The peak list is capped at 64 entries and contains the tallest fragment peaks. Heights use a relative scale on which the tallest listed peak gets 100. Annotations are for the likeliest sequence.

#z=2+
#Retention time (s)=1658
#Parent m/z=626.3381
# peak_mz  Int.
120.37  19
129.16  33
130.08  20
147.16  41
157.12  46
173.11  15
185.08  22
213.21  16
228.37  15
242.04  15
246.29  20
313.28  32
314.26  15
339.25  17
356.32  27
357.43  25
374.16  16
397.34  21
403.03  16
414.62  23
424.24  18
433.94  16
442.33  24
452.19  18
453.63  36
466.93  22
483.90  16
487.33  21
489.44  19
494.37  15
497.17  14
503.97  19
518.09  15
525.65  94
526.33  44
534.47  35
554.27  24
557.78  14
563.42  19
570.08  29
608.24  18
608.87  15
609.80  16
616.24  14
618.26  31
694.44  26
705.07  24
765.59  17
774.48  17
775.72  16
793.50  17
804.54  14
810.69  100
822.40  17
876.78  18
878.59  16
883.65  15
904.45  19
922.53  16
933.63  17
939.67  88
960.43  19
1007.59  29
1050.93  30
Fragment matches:
147.16 → y1 +K
246.29 → y2 +V
374.16 → y3 +Q
487.33 → y4 +L
810.69 → y7 +GEH
939.67 → y8 +E
534.47 → y9++ +Q
570.08 → y10++ +A
185.08 → b2 +LA
313.28 → b3 +Q
442.33 → b4 +E
765.59 → b7 +GEH
878.59 → b8 +L
129.16 → y1-H2O
356.32 → y3-H2O
793.50 → y7-NH3
922.53 → y8-NH3
424.24 → b4-H2O
157.12 → a2
618.26 → prec-NH3++
Possible peptides:
1. LAQEGEHLQVK (very high, 99%)
Mods: none; Elemental formula: C54H90N16O18; Monoisotopic mass: 1250.6619 Da; Error: -0.2 ppm; Source protein: DUF2171 domain-containing protein (DR_1261, Q9RUW9); Taxon: Deinococcus radiodurans; Order not fixed by the main ion series: G5-H7

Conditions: The sample was obtained from Deinococcus radiodurans R1 = ATCC 13939 = DSM 20539. The study searches for proteins in Deinococcus radiodurans that preferentially bind RNA carrying the oxidative lesion 8-oxoG. Whole-cell lysates were pulled down with biotinylated RNA oligonucleotides carrying 8-oxoG or unmodified guanine, and the bound proteins were identified by LC-MS/MS and compared between the two baits. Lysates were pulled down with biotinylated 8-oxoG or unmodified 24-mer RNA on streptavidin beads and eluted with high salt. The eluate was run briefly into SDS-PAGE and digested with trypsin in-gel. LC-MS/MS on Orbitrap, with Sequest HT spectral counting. Protease: trypsin. Fragmentation method: HCD. Fragment m/z values are accurate only to about 0.5.